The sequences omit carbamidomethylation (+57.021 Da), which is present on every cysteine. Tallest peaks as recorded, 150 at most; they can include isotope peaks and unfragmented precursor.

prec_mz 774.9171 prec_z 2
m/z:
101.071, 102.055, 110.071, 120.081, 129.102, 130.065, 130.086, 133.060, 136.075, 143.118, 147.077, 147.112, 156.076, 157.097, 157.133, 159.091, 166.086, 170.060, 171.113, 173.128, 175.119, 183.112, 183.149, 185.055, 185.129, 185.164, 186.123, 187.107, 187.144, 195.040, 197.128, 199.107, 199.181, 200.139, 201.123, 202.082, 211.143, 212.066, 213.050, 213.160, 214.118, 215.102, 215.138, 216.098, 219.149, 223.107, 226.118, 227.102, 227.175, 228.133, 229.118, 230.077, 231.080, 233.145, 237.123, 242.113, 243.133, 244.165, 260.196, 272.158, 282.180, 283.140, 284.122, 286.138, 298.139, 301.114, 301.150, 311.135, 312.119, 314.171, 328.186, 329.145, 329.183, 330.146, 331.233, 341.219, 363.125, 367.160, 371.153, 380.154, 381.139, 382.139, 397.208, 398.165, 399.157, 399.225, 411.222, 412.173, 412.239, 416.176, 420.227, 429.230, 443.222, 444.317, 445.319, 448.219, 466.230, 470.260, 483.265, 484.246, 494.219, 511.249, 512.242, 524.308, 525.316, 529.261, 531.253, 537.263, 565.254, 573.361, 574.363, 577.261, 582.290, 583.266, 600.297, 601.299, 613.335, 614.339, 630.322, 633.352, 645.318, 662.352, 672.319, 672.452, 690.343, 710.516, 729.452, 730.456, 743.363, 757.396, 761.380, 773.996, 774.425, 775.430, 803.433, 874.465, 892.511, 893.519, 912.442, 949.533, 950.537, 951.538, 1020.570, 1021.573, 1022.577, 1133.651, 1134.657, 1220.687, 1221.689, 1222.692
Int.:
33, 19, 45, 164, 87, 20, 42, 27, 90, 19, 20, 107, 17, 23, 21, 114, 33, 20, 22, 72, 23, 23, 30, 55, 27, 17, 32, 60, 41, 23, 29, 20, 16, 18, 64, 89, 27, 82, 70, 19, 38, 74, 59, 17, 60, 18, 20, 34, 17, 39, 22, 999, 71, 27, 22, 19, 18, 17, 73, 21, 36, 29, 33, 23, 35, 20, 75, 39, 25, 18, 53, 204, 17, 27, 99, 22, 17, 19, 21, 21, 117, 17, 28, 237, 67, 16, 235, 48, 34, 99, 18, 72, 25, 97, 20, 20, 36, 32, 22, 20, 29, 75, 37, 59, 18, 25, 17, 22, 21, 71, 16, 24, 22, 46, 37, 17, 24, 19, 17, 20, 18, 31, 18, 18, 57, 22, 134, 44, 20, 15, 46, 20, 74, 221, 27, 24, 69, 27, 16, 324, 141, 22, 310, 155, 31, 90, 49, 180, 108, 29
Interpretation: DNVSLAGYGVELALK
Confidence: confident, 99%
Other possibilities: none close
Formula: C69H113N17O23; Theoretical neutral mass: 1547.8195 Da; Precursor mass error: +0.1 ppm; Bond coverage: 12 of 14; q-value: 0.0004; Precursor neutral mass: 1547.820 Da; Order not shown by the fragments: D1-N2, G9-V10
Marked peaks: 102.055 (imm. E); 129.102 (y1-H2O); 130.086 (y1-NH3); 136.075 (imm. Y); 147.112 (y1); 157.097 (internal GV); 157.133 (internal LA-CO); 173.128 (internal SL-CO); 183.112 (internal SL-H2O); 185.129 (internal LA); 186.123 (internal NV-CO); 187.107 (internal VS); 201.123 (internal SL); 202.082 (a2); 212.066 (b2-H2O); 213.050 (b2-NH3); 214.118 (internal NV); 215.138 (internal EL-CO); 229.118 (internal VE); 230.077 (b2); 231.080 (b2+i); 243.133 (internal EL); 260.196 (y2); 272.158 (internal SLA); 286.138 (internal GVE); 301.150 (a3); 311.135 (b3-H2O); 312.119 (b3-NH3); 314.171 (internal ELA); 329.145 (b3); 329.183 (internal SLAG); 330.146 (b3+i); 331.233 (y3); 398.165 (b4-H2O); 399.225 (internal GVEL); 416.176 (b4); 444.317 (y4); 445.319 (y4+i); 511.249 (b5-H2O); 529.261 (b5); 573.361 (y5); 574.363 (y5+i); 582.290 (b6-H2O); 583.266 (b6-NH3); 600.297 (b6); 601.299 (b6+i); 729.452 (y7); 730.456 (y7+i); 892.511 (y8); 893.519 (y8+i); 949.533 (y9); 950.537 (y9+i); 951.538 (y9+2i); 1020.570 (y10); 1021.573 (y10+i); 1022.577 (y10+2i); 1133.651 (y11); 1134.657 (y11+i); 1220.687 (y12); 1221.689 (y12+i); 1222.692 (y12+2i)

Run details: The biological material was derived from Arabidopsis thaliana. Recorded for this sample: material: anthers; time: flower stage 12-15; genotype: wild type; extract: anti-FLAG immunoprecipitation. The protease used was trypsin. Mass spectrometer LTQ, fragmentation HCD.